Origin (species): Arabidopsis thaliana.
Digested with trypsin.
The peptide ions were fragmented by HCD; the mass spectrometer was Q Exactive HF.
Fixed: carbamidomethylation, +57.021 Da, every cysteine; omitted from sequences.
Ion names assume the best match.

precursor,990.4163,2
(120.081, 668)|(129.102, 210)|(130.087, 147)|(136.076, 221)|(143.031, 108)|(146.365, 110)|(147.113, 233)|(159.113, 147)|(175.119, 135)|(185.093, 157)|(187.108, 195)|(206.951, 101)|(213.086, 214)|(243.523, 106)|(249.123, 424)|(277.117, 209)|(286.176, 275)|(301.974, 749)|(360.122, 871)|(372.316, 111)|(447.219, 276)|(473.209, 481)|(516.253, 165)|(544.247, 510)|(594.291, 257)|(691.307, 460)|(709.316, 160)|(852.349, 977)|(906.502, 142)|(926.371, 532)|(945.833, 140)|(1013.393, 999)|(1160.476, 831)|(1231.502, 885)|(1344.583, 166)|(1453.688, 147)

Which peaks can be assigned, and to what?
y1 +K	147.113
y5	447.219
y6 +F	594.291
y7 +D	709.316
y9 +GC	926.371
y10 +S	1013.393
y11 +F	1160.476
y12 +A	1231.502
y13 +L	1344.583
y16 2+ +PDM[Oxidation]	852.349
b2 +FE	277.117
y1-H2O	129.102
y1-NH3	130.087
y7-H2O	691.307
a2	249.123
internal PD-CO	185.093
internal PD	213.086
internal PDM[Oxidation]	360.122
internal PDM[Oxidation]L	473.209
internal PDM[Oxidation]LA	544.247
F immonium	120.081

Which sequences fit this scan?
FEPDM[Oxidation]LAFSGCDFGGGEK 0.99

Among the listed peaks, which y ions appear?
y1, y5, y6, y7, y9, y10, y11, y12, y13 and y16.